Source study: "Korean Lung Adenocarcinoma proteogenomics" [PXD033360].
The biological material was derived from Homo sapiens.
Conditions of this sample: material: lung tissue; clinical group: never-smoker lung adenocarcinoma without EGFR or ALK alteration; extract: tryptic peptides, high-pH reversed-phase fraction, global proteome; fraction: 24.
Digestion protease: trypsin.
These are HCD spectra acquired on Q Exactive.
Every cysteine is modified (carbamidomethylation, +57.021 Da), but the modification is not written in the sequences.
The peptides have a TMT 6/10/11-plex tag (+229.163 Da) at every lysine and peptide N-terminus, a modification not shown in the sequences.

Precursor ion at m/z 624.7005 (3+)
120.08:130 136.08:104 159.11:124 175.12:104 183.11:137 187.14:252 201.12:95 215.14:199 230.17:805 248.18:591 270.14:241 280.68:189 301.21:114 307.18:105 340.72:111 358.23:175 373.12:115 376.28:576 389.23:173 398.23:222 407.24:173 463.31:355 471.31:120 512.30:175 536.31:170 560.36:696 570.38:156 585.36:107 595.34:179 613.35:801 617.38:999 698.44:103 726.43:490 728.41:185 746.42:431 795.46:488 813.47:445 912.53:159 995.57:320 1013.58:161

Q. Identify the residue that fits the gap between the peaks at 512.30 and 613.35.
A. The gap is 101.05, which matches threonine (T), residue mass 101.05.

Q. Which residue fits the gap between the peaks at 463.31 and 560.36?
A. Spacing 97.05 -> proline (P), residue mass 97.05.

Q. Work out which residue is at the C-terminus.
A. Lysine, i.e. K.

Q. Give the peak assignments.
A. 183.11 -> internal LS-H2O | 187.14 -> internal TL-CO | 201.12 -> internal LS | 215.14 -> internal TL | 230.17 -> cleaved tag | 280.68 -> y3²⁺ | 301.21 -> b1 | 358.23 -> b2 | 376.28 -> y1 | 463.31 -> y2 | 512.30 -> b4 | 560.36 -> y3 | 585.36 -> a5 | 595.34 -> b5-H2O | 613.35 -> b5 | 617.38 -> y4 | 698.44 -> a6 | 726.43 -> b6 | 728.41 -> y5-H2O | 746.42 -> y5 | 795.46 -> b7-H2O | 813.47 -> b7 | 912.53 -> b8 | 995.57 -> b9-H2O | 1013.58 -> b9

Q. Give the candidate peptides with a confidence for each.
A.
- AGPGTLSVTIEGPSK (99%)

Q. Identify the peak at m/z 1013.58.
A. m/z: 1013.58 | Ion: b9 | Description: the first 9 residues (AGPGTLSVT), charge 1+

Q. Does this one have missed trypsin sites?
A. Count: 0.

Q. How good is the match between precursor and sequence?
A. Taking 624.6996 as the calculated m/z, the error equals +1.4 ppm.

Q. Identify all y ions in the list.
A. y1, y2, y3, y4 and y5.